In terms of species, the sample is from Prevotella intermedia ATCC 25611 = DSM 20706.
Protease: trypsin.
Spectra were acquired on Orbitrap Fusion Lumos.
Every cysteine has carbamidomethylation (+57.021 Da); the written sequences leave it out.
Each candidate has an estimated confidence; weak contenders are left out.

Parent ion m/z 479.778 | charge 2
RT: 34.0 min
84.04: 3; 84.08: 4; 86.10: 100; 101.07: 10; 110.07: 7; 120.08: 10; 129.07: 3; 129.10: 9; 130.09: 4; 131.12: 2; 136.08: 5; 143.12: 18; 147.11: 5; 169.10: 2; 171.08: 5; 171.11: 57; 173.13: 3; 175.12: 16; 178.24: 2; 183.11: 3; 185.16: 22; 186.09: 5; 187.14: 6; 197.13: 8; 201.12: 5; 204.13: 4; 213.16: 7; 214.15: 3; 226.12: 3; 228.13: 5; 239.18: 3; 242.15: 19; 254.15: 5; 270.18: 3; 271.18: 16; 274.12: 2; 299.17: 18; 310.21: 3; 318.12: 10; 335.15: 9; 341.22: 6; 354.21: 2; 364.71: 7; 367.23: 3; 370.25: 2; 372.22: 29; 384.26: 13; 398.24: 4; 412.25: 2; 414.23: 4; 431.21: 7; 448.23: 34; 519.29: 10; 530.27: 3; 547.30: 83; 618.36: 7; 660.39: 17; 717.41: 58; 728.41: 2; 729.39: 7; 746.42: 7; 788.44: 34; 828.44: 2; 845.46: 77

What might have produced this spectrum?
LGAGIVLCR [99%]

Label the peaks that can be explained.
{"86.10": "immonium L/I", "547.30": "y4", "845.46": "y8", "717.41": "y6", "171.11": "b2", "448.23": "y3", "788.44": "y7", "242.15": "b3", "143.12": "a2", "299.17": "b4", "660.39": "y5", "271.18": "a4", "175.12": "y1", "384.26": "a5", "318.12": "y2-NH3", "101.07": "int GA-CO", "335.15": "y2", "431.21": "y3-NH3", "186.09": "int GAG", "530.27": "y4-NH3", "270.18": "int GIV", "129.07": "int GA", "214.15": "a3", "274.12": "int LC", "412.25": "b5", "828.44": "y8-NH3"}
Probably co-isolated: VLQVFPAGK (2+), giving y1 147.11, y2 204.13, b2 213.16, b3 341.22, y4 372.22, y5 519.29, y6 618.36, y7 746.42